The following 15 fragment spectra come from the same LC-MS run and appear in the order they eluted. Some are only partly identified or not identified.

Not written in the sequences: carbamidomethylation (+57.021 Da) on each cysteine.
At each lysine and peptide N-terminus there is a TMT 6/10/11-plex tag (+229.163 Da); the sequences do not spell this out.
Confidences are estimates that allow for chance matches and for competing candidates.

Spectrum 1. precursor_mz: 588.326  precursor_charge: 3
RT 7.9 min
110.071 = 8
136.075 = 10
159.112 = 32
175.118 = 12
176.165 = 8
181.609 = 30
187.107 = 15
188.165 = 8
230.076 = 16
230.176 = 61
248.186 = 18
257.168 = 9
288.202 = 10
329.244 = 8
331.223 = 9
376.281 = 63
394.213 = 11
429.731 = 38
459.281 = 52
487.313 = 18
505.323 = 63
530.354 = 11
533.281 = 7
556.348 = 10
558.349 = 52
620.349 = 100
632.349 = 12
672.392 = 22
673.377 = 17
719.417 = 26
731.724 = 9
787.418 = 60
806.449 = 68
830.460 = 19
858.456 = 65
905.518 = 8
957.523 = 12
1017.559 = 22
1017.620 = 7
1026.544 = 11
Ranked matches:
- TQVN(deam)NAVSVDEK: 0.55
- TQVNN(deam)AVSVDEK: 0.45
The peaks do not settle the modification site.
Precursor neutral mass: 1761.956 Da
Fragment annotation for the leading candidate:
- int. VS-28, 159.112
- int. VS, 187.107
- int. N(deam)N, 230.076
- b1, 331.223
- y1, 376.281
- b2, 459.281
- y2-18, 487.313
- y2, 505.323
- a3, 530.354
- b3, 558.349
- y3, 620.349
- b4, 673.377
- y4, 719.417
- b5, 787.418
- y5, 806.449
- a6, 830.460
- b6, 858.456
- y6, 905.518
- b7, 957.523
- b8-18, 1026.544

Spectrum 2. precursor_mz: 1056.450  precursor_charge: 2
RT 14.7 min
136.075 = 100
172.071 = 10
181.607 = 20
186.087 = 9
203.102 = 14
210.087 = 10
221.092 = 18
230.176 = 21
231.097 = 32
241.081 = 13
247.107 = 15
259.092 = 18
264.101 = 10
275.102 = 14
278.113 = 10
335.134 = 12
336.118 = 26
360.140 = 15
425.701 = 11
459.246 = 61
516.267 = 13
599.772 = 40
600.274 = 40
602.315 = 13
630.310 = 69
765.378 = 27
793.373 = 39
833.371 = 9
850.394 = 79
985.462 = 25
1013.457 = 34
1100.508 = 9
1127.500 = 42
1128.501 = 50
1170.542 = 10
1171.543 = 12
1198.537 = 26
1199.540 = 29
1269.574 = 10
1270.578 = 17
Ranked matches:
- GGDGNYGYNAATEEYGNM: 0.99
Mods: only the fixed ones; Precursor neutral mass: 2110.885 Da
Fragment annotation:
- imm. Y, 136.075
- int. GN, 172.071
- int. NA, 186.087
- int. TE-28, 203.102
- int. YG, 221.092
- int. TE, 231.097
- int. EE-18, 241.081
- int. EE, 259.092
- y2, 264.101
- int. NY, 278.113
- int. GNY, 335.134
- int. TEE, 360.140
- b3, 459.246
- b4, 516.267
- a5, 602.315
- b5, 630.310
- a6, 765.378
- b6, 793.373
- b7-17, 833.371
- b7, 850.394
- a8, 985.462
- b8, 1013.457
- b9, 1127.500
- b9 isotope, 1128.501
- a10, 1170.542
- a10 isotope, 1171.543
- b10, 1198.537
- b10 isotope, 1199.540
- b11, 1269.574

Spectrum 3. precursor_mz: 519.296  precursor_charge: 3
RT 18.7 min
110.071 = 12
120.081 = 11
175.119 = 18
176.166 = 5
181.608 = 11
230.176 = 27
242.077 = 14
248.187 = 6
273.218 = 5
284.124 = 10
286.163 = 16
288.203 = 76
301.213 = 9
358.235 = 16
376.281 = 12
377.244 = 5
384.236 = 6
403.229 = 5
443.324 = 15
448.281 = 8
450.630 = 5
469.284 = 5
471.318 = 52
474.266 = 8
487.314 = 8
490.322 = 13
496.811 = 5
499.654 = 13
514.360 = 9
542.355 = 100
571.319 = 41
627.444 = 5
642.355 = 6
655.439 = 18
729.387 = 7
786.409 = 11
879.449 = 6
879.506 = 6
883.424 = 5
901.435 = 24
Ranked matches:
- AGIAIN(deam)GSAPADIR: 0.99
Mods: deamidation on N6; Precursor neutral mass: 1554.866 Da
Fragment annotation:
- y1, 175.119
- int. PAD, 284.124
- y5(2+), 286.163
- y2, 288.203
- y3, 403.229
- y4, 474.266
- y5, 571.319
- y6, 642.355
- b5, 655.439
- y7, 729.387
- y8, 786.409
- y9-18, 883.424
- y9, 901.435

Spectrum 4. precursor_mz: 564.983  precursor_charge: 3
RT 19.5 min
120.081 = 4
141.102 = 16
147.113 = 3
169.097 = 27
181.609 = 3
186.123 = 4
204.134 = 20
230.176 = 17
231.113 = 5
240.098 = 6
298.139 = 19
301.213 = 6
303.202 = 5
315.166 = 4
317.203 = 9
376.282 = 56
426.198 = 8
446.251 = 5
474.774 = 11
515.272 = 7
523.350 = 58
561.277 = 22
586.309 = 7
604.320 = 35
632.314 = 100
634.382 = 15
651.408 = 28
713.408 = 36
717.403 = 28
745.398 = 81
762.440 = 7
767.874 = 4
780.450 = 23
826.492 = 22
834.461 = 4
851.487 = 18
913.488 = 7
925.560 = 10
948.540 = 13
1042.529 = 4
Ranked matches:
- SES(fo)AIPAEQFK: 0.85
- other: 0.15
Mods: formylation on S3; Precursor neutral mass: 1691.927 Da
Fragment annotation:
- imm. F, 120.081
- int. PA-28, 141.102
- int. PA, 169.097
- int. PAE, 298.139
- b1, 317.203
- y1, 376.282
- int. PAEQ, 426.198
- b2, 446.251
- y6(2+), 474.774
- y2, 523.350
- b3, 561.277
- a4, 604.320
- b4, 632.314
- y3-17, 634.382
- y3, 651.408
- a5, 717.403
- b5, 745.398
- y4-18, 762.440
- y4, 780.450
- y5-17, 834.461
- y5, 851.487
- b7, 913.488
- y6, 948.540
- b8, 1042.529

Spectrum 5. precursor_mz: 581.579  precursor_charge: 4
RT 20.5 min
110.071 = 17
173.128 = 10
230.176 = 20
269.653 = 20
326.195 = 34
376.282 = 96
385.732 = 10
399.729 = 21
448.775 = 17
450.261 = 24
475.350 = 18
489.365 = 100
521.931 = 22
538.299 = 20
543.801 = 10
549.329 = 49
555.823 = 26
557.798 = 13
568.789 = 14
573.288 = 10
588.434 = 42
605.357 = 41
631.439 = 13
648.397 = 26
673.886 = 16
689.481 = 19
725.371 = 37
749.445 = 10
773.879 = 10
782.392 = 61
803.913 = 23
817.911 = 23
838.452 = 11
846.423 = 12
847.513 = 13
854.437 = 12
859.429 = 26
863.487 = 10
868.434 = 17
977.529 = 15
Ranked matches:
- GYVVTNNHVVDNATVIK, carrying a sodium ion in place of a proton (+21.982 Da) at an undetermined site: 0.90
Precursor neutral mass: 2322.287 Da
Fragment annotation:
- imm. H, 110.071
- y1, 376.282
- b2, 450.261
- y2, 489.365
- b3, 549.329
- y8(2+), 555.823
- b8(2+), 557.798
- y3, 588.434
- y9(2+), 605.357
- b4, 648.397
- y10(2+), 673.886
- y4, 689.481
- b11(2+), 725.371
- b5, 749.445
- b12-17(2+), 773.879
- b12(2+), 782.392
- b13(2+), 817.911
- y13(2+), 838.452
- b14-18(2+), 859.429
- b6, 863.487
- b14(2+), 868.434
- b7, 977.529

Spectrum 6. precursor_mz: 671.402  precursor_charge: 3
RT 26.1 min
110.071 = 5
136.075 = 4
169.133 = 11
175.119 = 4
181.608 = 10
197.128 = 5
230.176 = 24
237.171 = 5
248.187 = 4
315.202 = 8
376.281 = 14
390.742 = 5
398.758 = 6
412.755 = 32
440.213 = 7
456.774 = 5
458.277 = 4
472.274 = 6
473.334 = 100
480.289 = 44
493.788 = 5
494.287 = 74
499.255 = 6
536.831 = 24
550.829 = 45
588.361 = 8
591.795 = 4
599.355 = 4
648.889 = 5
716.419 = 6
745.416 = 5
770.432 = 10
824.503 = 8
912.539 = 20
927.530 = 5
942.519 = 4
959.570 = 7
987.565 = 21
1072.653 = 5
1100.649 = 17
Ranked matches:
- QAGIITGARIDVS(fo)PK: 0.25
- other: 0.75
Precursor neutral mass: 2011.184 Da
Fragment annotation:
- y2(2+), 237.171
- y1, 376.281
- y6(2+), 458.277
- y2, 473.334
- y3, 588.361

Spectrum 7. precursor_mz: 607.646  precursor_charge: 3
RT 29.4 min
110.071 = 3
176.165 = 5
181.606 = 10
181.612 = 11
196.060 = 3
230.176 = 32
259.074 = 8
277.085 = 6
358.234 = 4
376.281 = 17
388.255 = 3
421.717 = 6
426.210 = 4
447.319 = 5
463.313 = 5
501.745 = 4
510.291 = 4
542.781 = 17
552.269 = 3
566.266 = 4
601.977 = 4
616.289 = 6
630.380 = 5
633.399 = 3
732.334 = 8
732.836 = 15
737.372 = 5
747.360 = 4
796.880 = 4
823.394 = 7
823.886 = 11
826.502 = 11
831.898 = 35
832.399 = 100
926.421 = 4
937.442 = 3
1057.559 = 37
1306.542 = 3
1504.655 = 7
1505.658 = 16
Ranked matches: none found
Precursor neutral mass: 1819.916 Da

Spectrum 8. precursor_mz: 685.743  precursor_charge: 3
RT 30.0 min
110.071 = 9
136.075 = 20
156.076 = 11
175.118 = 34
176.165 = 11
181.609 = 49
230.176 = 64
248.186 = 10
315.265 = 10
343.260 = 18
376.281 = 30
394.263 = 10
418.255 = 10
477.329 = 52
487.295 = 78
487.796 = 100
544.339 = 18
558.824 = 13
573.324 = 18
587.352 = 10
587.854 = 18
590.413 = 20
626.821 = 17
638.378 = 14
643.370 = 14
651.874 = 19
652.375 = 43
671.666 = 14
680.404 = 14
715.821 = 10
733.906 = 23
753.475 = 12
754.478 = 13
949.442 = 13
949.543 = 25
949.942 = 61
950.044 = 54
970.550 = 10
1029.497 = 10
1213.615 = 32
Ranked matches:
- KAEADISEYITK: 0.99
Mods: only the fixed ones; Precursor neutral mass: 2054.207 Da
Fragment annotation:
- imm. Y, 136.075
- y1, 376.281
- b3(2+), 394.263
- y2, 477.329
- b5(2+), 487.295
- b7(2+), 587.352
- y3, 590.413
- b8-17(2+), 643.370
- b8(2+), 651.874
- y4, 753.475

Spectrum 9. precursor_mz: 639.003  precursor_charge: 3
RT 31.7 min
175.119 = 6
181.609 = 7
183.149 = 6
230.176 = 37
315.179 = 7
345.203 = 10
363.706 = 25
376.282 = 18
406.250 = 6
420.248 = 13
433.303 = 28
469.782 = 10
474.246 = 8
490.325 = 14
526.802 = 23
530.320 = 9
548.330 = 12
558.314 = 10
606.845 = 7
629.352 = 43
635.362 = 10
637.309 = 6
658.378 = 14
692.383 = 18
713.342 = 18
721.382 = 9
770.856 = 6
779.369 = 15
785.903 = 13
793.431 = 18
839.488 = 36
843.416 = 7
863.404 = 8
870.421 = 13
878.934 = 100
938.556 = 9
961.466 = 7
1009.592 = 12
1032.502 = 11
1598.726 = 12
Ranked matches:
- DEYPEVLNVDNK and a sodium ion in place of a proton (+21.982 Da), position not fixed by the fragments: 0.90
Precursor neutral mass: 1913.987 Da
Fragment annotation:
- b1, 345.203
- y4(2+), 363.706
- y1, 376.282
- b2, 474.246
- y2, 490.325
- y7(2+), 526.802
- b3, 637.309
- y10(2+), 721.382
- y11(2+), 785.903
- b5, 863.404

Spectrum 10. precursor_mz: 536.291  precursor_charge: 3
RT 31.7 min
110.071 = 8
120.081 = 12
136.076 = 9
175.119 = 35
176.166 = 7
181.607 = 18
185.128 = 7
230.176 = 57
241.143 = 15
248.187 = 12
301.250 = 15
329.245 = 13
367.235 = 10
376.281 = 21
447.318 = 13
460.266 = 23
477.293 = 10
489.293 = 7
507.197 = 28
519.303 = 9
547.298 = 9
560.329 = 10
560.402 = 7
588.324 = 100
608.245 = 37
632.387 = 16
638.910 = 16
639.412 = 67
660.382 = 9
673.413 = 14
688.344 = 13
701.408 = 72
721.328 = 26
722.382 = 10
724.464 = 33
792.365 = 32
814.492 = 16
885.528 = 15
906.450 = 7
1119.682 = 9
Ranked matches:
- TEQILALTGCDR at M+1: 0.99
Mods: only the fixed ones; Precursor neutral mass: 1605.851 Da (M+1 peak)
Fragment annotation:
- y1, 175.119
- int. LA, 185.128
- b2, 460.266
- y4, 507.197
- a3, 560.329
- b3, 588.324
- y5, 608.245
- a4, 673.413
- b4, 701.408
- y6, 721.328
- y7, 792.365
- b5, 814.492
- b6, 885.528

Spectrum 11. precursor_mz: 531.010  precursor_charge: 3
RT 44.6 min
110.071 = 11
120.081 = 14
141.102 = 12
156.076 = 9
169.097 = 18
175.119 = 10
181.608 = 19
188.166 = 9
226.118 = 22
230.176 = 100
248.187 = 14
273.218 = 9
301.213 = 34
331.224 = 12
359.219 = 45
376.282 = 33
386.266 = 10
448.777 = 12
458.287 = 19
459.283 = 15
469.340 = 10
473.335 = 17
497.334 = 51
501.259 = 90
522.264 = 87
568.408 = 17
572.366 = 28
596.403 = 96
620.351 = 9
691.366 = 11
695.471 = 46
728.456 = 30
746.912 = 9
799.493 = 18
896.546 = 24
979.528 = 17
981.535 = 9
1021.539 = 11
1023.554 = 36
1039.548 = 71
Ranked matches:
- APVVVPAGVD(-h2o)VK: 0.85
- other: 0.15
Mods: dehydration on D10; Precursor neutral mass: 1590.008 Da
Fragment annotation:
- a1, 273.218
- b1, 301.213
- y1, 376.282
- y7(2+), 448.777
- a3, 469.340
- b3, 497.334
- a4, 568.408
- y3, 572.366
- b4, 596.403
- b5, 695.471
- y5, 728.456
- y6, 799.493
- y7, 896.546

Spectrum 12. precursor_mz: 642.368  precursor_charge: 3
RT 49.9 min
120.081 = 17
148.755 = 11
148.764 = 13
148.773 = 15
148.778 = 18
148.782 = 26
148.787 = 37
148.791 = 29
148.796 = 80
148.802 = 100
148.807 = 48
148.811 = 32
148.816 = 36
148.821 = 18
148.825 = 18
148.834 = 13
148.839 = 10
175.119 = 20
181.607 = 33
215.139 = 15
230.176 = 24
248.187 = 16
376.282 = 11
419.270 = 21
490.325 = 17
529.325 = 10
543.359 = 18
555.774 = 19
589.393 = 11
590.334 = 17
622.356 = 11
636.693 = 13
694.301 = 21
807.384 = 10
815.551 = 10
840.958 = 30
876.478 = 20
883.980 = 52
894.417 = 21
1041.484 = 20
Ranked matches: no confident match
Precursor neutral mass: 1924.082 Da

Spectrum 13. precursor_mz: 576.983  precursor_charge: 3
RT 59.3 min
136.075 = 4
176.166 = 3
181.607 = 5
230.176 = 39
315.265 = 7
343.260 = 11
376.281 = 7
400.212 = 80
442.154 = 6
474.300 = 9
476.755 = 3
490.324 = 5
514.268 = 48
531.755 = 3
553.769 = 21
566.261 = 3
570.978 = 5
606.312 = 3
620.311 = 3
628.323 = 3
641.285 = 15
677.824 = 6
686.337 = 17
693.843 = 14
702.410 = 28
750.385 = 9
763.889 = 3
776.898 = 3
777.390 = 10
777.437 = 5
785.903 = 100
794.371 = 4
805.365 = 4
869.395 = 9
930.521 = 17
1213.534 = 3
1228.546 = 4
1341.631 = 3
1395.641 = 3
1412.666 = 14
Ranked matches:
- IMIDLDGTENK, carrying a sodium ion in place of a proton (+21.982 Da) at an undetermined site: 0.90
Precursor neutral mass: 1727.927 Da
Fragment annotation:
- a1, 315.265
- b1, 343.260
- y1, 376.281
- b2, 474.300
- y2, 490.324
- y7(2+), 514.268
- p-18(3+), 570.978
- y9(2+), 628.323
- y10(2+), 693.843
- b4, 702.410
- y5, 777.437

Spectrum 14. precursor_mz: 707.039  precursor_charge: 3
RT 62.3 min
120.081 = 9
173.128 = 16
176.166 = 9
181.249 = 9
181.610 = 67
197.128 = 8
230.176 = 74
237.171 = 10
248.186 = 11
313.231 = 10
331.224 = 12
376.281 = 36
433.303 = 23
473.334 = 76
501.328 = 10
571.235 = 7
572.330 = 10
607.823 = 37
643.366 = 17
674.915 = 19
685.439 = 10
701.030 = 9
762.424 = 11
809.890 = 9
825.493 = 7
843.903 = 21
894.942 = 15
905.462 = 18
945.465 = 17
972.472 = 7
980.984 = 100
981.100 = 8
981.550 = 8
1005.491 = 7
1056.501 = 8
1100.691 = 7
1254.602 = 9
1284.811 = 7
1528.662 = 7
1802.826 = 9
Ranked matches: no reliable match
Precursor neutral mass: 2118.095 Da

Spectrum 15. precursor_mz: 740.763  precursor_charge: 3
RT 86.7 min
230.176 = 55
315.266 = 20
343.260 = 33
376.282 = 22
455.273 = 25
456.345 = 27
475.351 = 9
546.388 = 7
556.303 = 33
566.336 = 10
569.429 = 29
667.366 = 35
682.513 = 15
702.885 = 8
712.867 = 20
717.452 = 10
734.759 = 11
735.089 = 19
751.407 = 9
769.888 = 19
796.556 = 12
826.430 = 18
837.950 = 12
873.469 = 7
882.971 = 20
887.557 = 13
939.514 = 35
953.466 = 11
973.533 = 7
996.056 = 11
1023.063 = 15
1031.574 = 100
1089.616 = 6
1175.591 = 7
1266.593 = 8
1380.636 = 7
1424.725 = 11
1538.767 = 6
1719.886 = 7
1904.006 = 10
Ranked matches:
- ILLINPTDSDAVGNAVK and a sodium ion in place of a proton (+21.982 Da), position not fixed by the fragments: 0.90
Precursor neutral mass: 2219.267 Da
Fragment annotation:
- a1, 315.266
- b1, 343.260
- y1, 376.282
- b2, 456.345
- y2, 475.351
- y3, 546.388
- y9(2+), 556.303
- b3, 569.429
- b4, 682.513
- y12(2+), 712.867
- y5, 717.452
- p-18(3+), 734.759
- p-17(3+), 735.089
- y13(2+), 769.888
- b5, 796.556
- y14(2+), 826.430
- y15(2+), 882.971
- y7, 887.557
- y16(2+), 939.514
- y12, 1424.725
- y13, 1538.767

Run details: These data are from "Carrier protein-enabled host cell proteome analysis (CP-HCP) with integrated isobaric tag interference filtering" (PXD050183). This sample is of Escherichia coli origin. Recorded for this sample: strain: DH5-alpha; material: cell lysate digest; medium: LB broth. The protease used was trypsin. Instrument: Orbitrap Fusion (fragmentation by HCD).